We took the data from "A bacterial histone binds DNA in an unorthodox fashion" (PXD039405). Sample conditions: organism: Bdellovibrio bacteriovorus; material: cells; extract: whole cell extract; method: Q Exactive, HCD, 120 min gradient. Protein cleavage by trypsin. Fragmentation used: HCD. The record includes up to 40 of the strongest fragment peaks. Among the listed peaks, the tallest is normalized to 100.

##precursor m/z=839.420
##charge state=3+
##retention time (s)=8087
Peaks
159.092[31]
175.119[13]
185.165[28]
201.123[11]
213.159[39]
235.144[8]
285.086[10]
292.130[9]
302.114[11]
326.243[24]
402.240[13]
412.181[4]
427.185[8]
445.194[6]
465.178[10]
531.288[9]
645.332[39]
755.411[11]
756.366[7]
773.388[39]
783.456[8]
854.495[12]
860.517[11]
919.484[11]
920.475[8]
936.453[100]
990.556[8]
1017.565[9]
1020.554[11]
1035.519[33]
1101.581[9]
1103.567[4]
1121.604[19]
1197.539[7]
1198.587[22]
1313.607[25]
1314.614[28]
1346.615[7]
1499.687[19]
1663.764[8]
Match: VLLVSAEAAYWDYVYQNENLR
Certainty: almost certain
Competing matches: none in contention
PTMs: none
Calculated monoisotopic mass: 2515.2383 Da
Share of listed intensity explained: 77%
Bonds covered: 14 of 20
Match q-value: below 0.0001
Source protein: Uncharacterized protein (Bd1797, Q6MM47)
Protein's organism: Bdellovibrio bacteriovorus
Residues whose order the peaks leave open: V1-L2, V4-A8, N19-L20
Peak assignments:
m/z 159.09: W immonium
m/z 175.12: y1
m/z 185.17: a2
m/z 213.16: b2
m/z 292.13: int YQ
m/z 302.11: int WD
m/z 326.24: b3
m/z 402.24: y3
m/z 465.18: int YWD
m/z 531.29: y4
m/z 645.33: y5
m/z 756.37: y6-NH3
m/z 773.39: y6
m/z 783.46: b8
m/z 854.50: b9
m/z 936.45: y7
m/z 1017.57: b10
m/z 1035.52: y8
m/z 1198.59: y9
m/z 1313.61: y10
m/z 1314.61: y10 13C
m/z 1499.69: y11
Likely interfering peptide: DIDTLTC(cam)PALVVFSK (2+), giving b4 445.19, y8 860.52, y9 1020.55, y10 1121.60